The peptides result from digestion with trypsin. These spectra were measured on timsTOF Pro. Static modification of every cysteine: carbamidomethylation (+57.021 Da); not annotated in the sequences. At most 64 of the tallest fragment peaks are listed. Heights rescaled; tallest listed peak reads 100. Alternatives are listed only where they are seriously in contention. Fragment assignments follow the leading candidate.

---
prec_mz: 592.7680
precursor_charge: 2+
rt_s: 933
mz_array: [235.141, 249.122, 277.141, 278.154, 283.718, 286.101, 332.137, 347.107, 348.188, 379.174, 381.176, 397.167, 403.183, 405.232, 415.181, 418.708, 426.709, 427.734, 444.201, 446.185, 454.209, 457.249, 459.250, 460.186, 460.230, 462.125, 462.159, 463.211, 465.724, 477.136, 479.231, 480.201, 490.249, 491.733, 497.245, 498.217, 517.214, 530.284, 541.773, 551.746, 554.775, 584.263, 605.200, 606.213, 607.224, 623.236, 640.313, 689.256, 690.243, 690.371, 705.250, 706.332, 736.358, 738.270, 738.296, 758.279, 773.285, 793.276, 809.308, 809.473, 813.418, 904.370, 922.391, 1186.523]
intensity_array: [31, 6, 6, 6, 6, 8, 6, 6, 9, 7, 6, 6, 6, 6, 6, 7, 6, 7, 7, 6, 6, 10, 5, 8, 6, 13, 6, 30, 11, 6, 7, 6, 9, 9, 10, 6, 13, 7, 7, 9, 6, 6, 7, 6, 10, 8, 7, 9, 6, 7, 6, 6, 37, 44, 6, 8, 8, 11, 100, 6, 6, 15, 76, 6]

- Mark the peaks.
  348.188 -> y3, 463.211 -> y4, 738.270 -> y6, 809.308 -> y7, 922.391 -> y8, 446.185 -> y4-NH3, 606.213 -> y5-NH3, 235.141 -> a2, 460.186 -> IADC internal, 462.125 -> ADCD internal, 477.136 -> CDNS internal

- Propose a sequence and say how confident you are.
  VYIADCDNSK
Match confidence: 0.99